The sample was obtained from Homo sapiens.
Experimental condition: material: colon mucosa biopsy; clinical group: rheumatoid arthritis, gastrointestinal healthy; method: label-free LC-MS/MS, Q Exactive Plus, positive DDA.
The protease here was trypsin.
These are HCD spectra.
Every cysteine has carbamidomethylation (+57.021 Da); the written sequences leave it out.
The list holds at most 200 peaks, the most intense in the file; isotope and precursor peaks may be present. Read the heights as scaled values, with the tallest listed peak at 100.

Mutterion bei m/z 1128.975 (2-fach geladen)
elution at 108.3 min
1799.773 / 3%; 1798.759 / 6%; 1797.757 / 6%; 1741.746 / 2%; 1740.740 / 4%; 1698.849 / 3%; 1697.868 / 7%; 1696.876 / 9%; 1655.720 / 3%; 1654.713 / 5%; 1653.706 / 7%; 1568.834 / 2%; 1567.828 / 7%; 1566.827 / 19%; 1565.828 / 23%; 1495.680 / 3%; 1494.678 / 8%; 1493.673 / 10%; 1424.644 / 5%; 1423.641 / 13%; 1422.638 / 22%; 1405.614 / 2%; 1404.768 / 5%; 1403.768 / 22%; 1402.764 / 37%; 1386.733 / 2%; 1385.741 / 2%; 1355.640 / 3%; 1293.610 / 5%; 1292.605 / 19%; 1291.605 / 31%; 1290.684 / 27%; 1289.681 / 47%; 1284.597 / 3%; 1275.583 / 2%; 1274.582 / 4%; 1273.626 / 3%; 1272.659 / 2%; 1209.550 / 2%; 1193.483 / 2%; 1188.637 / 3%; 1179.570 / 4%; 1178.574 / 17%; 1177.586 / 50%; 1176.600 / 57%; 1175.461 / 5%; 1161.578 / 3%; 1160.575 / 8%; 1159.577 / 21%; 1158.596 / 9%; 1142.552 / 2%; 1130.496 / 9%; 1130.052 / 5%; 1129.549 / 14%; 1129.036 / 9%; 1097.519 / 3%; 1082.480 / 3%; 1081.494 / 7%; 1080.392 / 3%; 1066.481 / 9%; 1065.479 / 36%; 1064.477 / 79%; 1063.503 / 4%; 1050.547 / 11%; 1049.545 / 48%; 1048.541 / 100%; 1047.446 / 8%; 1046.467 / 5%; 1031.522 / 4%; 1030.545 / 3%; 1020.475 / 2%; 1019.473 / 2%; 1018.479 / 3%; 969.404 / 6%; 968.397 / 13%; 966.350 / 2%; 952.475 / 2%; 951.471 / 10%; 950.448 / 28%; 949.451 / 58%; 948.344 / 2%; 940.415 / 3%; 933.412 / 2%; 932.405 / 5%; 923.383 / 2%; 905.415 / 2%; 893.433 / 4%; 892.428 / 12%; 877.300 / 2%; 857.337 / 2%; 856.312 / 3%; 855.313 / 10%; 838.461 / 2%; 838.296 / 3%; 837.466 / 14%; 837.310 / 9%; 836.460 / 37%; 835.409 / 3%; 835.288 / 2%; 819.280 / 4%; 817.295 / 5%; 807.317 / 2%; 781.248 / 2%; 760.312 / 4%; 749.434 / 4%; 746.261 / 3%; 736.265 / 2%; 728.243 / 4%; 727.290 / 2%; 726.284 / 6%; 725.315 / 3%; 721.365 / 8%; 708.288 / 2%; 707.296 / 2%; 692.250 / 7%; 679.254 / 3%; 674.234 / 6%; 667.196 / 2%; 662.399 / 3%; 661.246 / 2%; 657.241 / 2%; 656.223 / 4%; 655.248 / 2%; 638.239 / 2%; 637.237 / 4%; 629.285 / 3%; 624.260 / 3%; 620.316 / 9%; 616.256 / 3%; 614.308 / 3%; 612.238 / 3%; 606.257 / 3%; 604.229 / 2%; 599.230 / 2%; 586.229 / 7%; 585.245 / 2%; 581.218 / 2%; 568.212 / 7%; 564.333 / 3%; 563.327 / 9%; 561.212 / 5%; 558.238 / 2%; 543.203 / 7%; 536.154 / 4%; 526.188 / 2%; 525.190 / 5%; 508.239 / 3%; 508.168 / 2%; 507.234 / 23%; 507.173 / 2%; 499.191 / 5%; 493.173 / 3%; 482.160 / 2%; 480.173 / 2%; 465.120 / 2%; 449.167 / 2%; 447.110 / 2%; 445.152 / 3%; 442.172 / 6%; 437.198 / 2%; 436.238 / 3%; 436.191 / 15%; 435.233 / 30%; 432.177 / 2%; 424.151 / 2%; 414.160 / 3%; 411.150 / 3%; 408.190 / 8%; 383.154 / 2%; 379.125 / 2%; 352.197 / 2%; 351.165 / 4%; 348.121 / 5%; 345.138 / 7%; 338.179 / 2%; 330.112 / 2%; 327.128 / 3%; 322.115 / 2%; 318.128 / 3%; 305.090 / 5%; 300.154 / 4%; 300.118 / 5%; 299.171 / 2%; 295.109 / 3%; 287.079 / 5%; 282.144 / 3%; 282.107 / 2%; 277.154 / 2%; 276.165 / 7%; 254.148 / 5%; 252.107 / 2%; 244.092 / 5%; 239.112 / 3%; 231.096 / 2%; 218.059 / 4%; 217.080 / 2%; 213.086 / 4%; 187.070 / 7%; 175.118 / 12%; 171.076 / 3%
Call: EGICGSCAMNIN(+0.98)GGNTLACTR
Assignment confidence: 0.99
PTMs: deamidation on N12 | Formula: C86H145N29O34S4 | Residues whose order the peaks leave open: E1-G2
Marked peaks: y1 = 175.118, y2 = 276.165, y3 = 436.191, y4 = 507.234, y5 = 620.316, y6 = 721.365, y7 = 835.409, y8 = 892.428, y9 = 949.451, y10 = 1064.477, y12 = 1291.605, y13 = 1422.638, y14 = 1493.673, y15 = 1653.706, y16 = 1740.740, y17 = 1797.757, b2 = 187.070, b3 = 300.154, b6 = 604.229, b9 = 966.350, b10 = 1080.392, b11 = 1193.483, y10-18 = 1046.467, y10-17 = 1047.446, y12-17 = 1274.582, y13-17 = 1405.614, b3-18 = 282.144, b4-18 = 442.172, b5-18 = 499.191, b6-18 = 586.229, b7-18 = 746.261, b8-18 = 817.295, b9-18 = 948.344, b11-18 = 1175.461, CGS-18 internal = 287.079, CGS internal = 305.090, CGSC internal = 465.120, y3+i = 437.198, y4+i = 508.239, y8+i = 893.433, y9+i = 950.448, y10+i = 1065.479, y10+2i = 1066.481, y12-17+i = 1275.583, y12+i = 1292.605, y12+2i = 1293.610, y13+i = 1423.641, y13+2i = 1424.644, y14+i = 1494.678, y14+2i = 1495.680, y15+i = 1654.713, y15+2i = 1655.720, y16+i = 1741.746, y17+i = 1798.759, y17+2i = 1799.773